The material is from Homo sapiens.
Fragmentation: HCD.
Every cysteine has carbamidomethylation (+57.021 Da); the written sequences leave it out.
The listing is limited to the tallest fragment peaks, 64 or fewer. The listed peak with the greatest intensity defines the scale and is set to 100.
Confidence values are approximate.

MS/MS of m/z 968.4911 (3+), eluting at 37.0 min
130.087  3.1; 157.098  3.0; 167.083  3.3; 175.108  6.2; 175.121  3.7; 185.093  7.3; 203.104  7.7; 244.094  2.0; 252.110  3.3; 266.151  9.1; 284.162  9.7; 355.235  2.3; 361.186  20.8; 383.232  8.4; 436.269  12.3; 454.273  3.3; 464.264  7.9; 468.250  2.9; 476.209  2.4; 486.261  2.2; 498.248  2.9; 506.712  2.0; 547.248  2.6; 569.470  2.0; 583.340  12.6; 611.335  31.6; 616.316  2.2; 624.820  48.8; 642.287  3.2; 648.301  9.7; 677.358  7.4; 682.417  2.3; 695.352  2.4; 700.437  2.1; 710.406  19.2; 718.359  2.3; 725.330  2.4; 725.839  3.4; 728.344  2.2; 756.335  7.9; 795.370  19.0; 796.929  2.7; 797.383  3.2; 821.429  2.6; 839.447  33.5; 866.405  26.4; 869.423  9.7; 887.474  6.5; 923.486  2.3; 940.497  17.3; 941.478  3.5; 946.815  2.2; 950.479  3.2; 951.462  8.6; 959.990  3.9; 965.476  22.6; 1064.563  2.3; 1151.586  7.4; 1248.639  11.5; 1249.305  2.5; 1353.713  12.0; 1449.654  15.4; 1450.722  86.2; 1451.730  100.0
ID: GKQAKVLENAEGARTTPSVVAFTADGER via the M+1 peak, probability 35%; alternatively GKQ[Deamidated]AKVLENAEGARTTPSVVAFTADGER, probability 30%; alternatively GKQAKVLEN[Deamidated]AEGARTTPSVVAFTADGER, probability 20%
Source protein: Stress-70 protein, mitochondrial (HSPA9, P38646) | Organism: Homo sapiens
Assigned peaks (first sequence): 157.098 internal PS-28 | 167.083 internal PS-18 | 175.108 internal TT-28 | 175.121 y1 | 185.093 internal PS | 203.104 internal TT | 244.094 internal EN | 266.151 internal PSV-18 | 284.162 internal PSV | 361.186 y3 | 383.232 internal PSVV | 454.273 internal PSVVA | 476.209 y4 | 547.248 y5 | 616.316 y12-17^2 | 624.820 y12^2 | 648.301 y6 | 795.370 y7 | 839.447 y16^2 | 866.405 y8 | 965.476 y9 | 1064.563 y10 | 1151.586 y11 | 1248.639 y12 | 1450.722 y14 | 1451.730 y14 iso1